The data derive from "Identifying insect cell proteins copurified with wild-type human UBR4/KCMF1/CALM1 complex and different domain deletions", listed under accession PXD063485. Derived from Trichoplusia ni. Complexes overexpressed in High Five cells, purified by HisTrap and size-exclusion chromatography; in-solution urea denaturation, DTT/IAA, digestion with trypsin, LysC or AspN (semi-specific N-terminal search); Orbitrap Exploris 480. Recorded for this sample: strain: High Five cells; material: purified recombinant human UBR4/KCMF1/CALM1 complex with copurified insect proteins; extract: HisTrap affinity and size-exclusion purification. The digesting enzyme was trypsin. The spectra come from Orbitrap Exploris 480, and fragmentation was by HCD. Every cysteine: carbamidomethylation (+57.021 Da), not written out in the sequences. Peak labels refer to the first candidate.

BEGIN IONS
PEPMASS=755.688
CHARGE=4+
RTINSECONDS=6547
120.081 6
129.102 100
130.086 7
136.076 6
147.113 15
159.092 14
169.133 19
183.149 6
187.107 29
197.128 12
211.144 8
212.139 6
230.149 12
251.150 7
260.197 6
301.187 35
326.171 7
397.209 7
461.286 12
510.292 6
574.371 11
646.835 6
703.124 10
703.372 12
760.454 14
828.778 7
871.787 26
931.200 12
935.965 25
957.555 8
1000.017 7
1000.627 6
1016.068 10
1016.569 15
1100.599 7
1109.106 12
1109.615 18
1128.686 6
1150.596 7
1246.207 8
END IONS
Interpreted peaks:
  147.11 y1
  301.19 y3
  1000.63 y9
  1128.69 y10
  1016.07 y18 2+
  1109.11 y19 2+
  230.15 b2
  129.10 y1-H2O
  130.09 y1-NH3
  187.11 y2-NH3
  1100.60 y19-NH3 2+
  212.14 b2-H2O
  461.29 internal PILH
  574.37 internal PILHI
  760.45 internal PILHIW
  120.08 immonium F
  136.08 immonium Y
  159.09 immonium W
  1016.57 y18 2+ 13C
  1109.62 y19 2+ 13C
Potential peptides:
* TKPILHIWPLNSYQTVQGIRFILPGK - 90%
Formula: C144H227N37O34
Calculated monoisotopic mass: 3018.7171 Da
Cleavages seen: 7 of 25
Observed mass: 3018.723 Da
Stretches of unproven order: T1-K2, P3-I7, P9-V16, G18-L23, P24-G25